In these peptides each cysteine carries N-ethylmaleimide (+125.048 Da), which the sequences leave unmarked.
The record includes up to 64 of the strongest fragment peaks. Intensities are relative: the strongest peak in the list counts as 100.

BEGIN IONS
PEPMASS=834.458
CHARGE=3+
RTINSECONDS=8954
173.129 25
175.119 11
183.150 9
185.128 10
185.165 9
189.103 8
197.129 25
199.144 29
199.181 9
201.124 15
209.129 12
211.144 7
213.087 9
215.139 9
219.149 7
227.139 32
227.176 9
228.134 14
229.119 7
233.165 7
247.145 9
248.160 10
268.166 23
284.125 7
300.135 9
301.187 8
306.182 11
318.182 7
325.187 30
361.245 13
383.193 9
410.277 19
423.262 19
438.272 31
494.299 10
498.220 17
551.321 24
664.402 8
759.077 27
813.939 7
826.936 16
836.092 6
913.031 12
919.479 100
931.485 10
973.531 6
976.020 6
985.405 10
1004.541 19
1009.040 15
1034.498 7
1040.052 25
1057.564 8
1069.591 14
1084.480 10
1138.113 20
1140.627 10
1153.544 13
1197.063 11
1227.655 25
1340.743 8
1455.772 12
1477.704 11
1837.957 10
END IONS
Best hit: [Delta:H(2)C(2)]-LSPVAGIPDAVDISAGGMHNLVLTK
Confidence in the match: 0.85
Also possible: none of these (0.15)
Explained intensity: 72%
Bonds covered: 12 of 24
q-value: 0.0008
From protein: Regulator of chromosome condensation (Rcc1, P25171)
Location: 67-91
Species: Drosophila melanogaster
Measured neutral mass: 2500.352 Da
Order not shown by the fragments: L1-S2, P3-V4, P8-V11, G16-V22, T24-K25
Peaks accounted for: y2 (248.160), y3 (361.245), y10 (1069.591), y11 (1140.627), y12 (1227.655), y13 (1340.743), y14 (1455.772), y18 (1837.957), y18(2+) (919.479), y19(2+) (976.020), y20(2+) (1004.541), y21(2+) (1040.052), y23(2+) (1138.113), y23(3+) (759.077), b2 (227.139), b4 (423.262), b5 (494.299), b6 (551.321), b7 (664.402), b2-H2O (209.129), b3-H2O (306.182), a2 (199.144), int(IS-CO) (173.129), int(IP-CO) (183.150), int(PV) (197.129), int(IS) (201.124), int(IP) (211.144), int(PD) (213.087), int(LT) (215.139), int(NL) (228.134), int(DI) (229.119), int(PVA) (268.166), int(PDA) (284.125), int(PVAG) (325.187), int(GIPD) (383.193), int(PVAGI) (438.272), int(PDAVD) (498.220)

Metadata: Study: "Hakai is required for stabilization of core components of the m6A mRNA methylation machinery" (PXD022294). Source organism: Drosophila melanogaster. The sample: strain: S2R+; material: cells; silac mix: Hakai knockdown (heavy) vs lacZ control knockdown (light), forward. Cleavage enzyme: trypsin. Acquired on Q Exactive Plus with HCD.